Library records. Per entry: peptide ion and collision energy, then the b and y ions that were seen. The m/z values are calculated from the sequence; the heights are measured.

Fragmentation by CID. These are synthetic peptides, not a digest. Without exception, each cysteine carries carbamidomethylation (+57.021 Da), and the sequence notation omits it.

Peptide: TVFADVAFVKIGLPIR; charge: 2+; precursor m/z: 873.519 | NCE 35
(288.203,20) "y2",
(348.192,40) "b3",
(385.256,200) "y3",
(419.229,30) "b4",
(448.308,10) "y8^2+",
(498.340,180) "y4",
(521.842,20) "y9^2+",
(534.256,90) "b5",
(539.800,240) "b10^2+",
(555.361,589) "y5",
(557.361,60) "y10^2+",
(596.342,30) "b11^2+",
(606.895,190) "y11^2+",
(624.853,20) "b12^2+",
(633.324,130) "b6",
(664.408,130) "y12^2+",
(668.445,599) "y6",
(681.395,20) "b13^2+",
(699.927,80) "y13^2+",
(704.361,130) "b7",
(729.921,100) "b14^2+",
(773.461,999) "y14^2+",
(786.463,40) "b15^2+",
(796.540,649) "y7",
(822.995,90) "y15^2+",
(851.430,589) "b8",
(895.609,440) "y8",
(950.498,160) "b9",
(1042.677,729) "y9",
(1078.593,40) "b10",
(1113.714,939) "y10",
(1191.677,420) "b11",
(1212.783,290) "y11",
(1248.699,130) "b12",
(1327.810,190) "y12",
(1361.783,140) "b13",
(1398.847,120) "y13",
(1458.836,20) "b14",
(1545.915,70) "y14",
(1571.920,70) "b15"

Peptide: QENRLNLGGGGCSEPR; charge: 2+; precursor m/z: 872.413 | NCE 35
(272.172,283) "y2",
(528.253,19) "b4",
(641.337,19) "b5",
(705.298,38) "y6",
(743.863,999) "y14^2+",
(755.379,38) "b6",
(762.320,38) "y7",
(785.357,19) "b15^2+",
(808.384,75) "y15^2+",
(819.341,75) "y8",
(876.363,38) "y9",
(925.485,19) "b8",
(989.447,75) "y10",
(1103.490,94) "y11",
(1216.574,132) "y12",
(1472.655,565) "b14"

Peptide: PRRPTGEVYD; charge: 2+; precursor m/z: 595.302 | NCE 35
(254.161,46) "b2",
(297.108,93) "y2",
(333.196,23) "b6^2+",
(397.717,511) "b7^2+",
(410.262,93) "b3",
(447.251,209) "b8^2+",
(507.315,46) "b4",
(528.783,999) "b9^2+",
(546.775,116) "y9^2+",
(665.384,23) "b6",
(780.341,116) "y7",
(936.442,70) "y8"

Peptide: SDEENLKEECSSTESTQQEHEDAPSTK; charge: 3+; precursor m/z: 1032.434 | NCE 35
(332.109,10) "b3",
(335.193,40) "y3",
(374.180,10) "y7^2+",
(432.245,350) "y4",
(442.709,30) "y8^2+",
(461.151,30) "b4",
(503.282,559) "y5",
(507.230,20) "y9^2+",
(575.194,50) "b5",
(617.748,10) "b10^2+",
(618.309,140) "y6",
(635.289,50) "y11^2+",
(661.264,20) "b11^2+",
(685.813,50) "y12^2+",
(688.278,180) "b6",
(729.329,200) "y13^2+",
(747.352,160) "y7",
(755.304,20) "b13^2+",
(793.850,50) "y14^2+",
(816.373,30) "b7",
(819.825,20) "b14^2+",
(844.374,70) "y15^2+",
(863.341,20) "b15^2+",
(884.411,330) "y8",
(887.890,80) "y16^2+",
(913.865,40) "b16^2+",
(931.406,150) "y17^2+",
(945.416,170) "b8",
(977.895,40) "b17^2+",
(1011.421,230) "y18^2+",
(1013.453,190) "y9",
(1041.924,10) "b18^2+",
(1074.459,120) "b9",
(1075.943,150) "y19^2+",
(1106.445,60) "b19^2+",
(1140.464,390) "y20^2+",
(1141.512,290) "y10",
(1174.975,130) "b20^2+",
(1204.511,500) "y21^2+",
(1234.489,80) "b10",
(1239.496,160) "b21^2+",
(1261.053,130) "y22^2+",
(1269.571,80) "y11",
(1297.009,999) "b22^2+",
(1318.075,140) "y23^2+",
(1321.521,50) "b11",
(1332.528,490) "b23^2+",
(1370.618,80) "y12",
(1381.054,30) "b24^2+",
(1382.596,20) "y24^2+",
(1408.553,30) "b12",
(1424.570,70) "b25^2+",
(1457.650,140) "y13",
(1475.094,40) "b26^2+",
(1509.601,30) "b13",
(1586.693,30) "y14",
(1638.644,70) "b14",
(1687.741,20) "y15",
(1725.676,30) "b15",
(1826.723,30) "b16",
(1954.782,10) "b17"

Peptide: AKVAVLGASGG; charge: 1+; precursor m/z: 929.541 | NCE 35
(299.208,10) "b3",
(370.245,30) "b4",
(461.235,70) "y6",
(469.313,160) "b5",
(560.304,60) "y7",
(582.397,430) "b6",
(631.341,70) "y8",
(639.419,200) "b7",
(710.456,919) "b8",
(730.409,60) "y9",
(797.488,999) "b9",
(854.509,500) "b10",
(858.504,20) "y10"